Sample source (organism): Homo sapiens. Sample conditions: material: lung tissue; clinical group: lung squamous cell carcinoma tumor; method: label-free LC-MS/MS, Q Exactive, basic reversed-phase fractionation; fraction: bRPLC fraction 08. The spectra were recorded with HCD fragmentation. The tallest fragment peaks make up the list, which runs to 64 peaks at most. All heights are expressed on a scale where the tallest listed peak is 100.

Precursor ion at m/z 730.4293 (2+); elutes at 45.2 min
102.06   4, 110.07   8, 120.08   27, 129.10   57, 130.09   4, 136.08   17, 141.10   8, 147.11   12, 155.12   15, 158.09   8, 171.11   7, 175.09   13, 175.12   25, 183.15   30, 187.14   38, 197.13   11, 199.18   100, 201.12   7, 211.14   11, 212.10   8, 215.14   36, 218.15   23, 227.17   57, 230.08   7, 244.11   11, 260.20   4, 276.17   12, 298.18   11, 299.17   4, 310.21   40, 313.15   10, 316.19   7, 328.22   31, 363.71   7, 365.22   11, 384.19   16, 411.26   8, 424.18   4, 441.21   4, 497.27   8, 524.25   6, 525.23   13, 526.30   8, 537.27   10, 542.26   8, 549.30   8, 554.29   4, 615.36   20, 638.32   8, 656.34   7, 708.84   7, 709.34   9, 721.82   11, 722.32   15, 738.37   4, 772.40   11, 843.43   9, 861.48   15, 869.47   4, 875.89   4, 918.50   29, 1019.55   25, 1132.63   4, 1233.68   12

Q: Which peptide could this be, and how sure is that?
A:
1) IITLTGPTNAIFKA (confident)

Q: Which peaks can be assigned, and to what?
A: 120.08 = imm F, 199.18 = a2, 201.12 = y2-NH3, 218.15 = y2, 227.17 = b2, 298.18 = internal-TLT-H2O, 310.21 = b3-H2O, 313.15 = internal-PTN, 316.19 = internal-TLT, 328.22 = b3, 365.22 = y3, 384.19 = internal-PTNA, 497.27 = internal-PTNAI, 861.48 = y8, 918.50 = y9, 1019.55 = y10, 1132.63 = y11, 1233.68 = y12